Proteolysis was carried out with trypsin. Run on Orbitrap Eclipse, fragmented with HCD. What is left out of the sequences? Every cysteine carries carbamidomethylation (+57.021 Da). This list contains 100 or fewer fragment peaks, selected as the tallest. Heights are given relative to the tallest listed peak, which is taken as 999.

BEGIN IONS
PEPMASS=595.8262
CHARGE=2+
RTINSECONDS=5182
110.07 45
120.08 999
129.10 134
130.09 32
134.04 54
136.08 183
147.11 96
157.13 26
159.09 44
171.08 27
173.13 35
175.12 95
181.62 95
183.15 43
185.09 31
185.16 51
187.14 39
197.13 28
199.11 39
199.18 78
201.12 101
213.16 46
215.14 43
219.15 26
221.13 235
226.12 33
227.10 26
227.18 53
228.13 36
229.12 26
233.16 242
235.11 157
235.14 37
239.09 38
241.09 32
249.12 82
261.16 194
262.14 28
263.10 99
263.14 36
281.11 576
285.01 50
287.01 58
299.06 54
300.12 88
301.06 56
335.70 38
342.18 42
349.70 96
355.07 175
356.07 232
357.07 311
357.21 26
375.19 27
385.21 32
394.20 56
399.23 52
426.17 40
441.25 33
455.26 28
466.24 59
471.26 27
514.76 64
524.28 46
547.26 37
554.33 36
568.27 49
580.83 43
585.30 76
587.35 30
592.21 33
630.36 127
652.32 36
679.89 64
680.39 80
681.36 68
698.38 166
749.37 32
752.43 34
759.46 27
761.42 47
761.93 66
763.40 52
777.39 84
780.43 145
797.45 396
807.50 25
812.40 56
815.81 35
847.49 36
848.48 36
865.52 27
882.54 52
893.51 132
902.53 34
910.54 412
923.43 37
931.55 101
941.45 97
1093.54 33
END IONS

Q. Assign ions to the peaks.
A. 120.08 imm. F, 134.04 y1, 226.12 b2-H2O, 227.10 b2-NH3, 263.10 y2-H2O, 281.11 y2, 342.18 LNN internal, 349.70 b6^2, 357.21 b3, 394.20 y3, 399.23 b7^2, 441.25 NNLV internal, 455.26 LNNL internal, 471.26 b4, 568.27 b5-NH3, 585.30 b5, 681.36 b6-NH3, 698.38 b6, 780.43 b7-NH3, 797.45 b7, 882.54 a8, 893.51 b8-NH3, 910.54 b8

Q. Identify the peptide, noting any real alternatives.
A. DKLNNLVLFD (very strong, 98%)

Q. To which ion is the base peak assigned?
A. m/z 120.08 is assigned as imm. F, that is, the immonium ion of phenylalanine.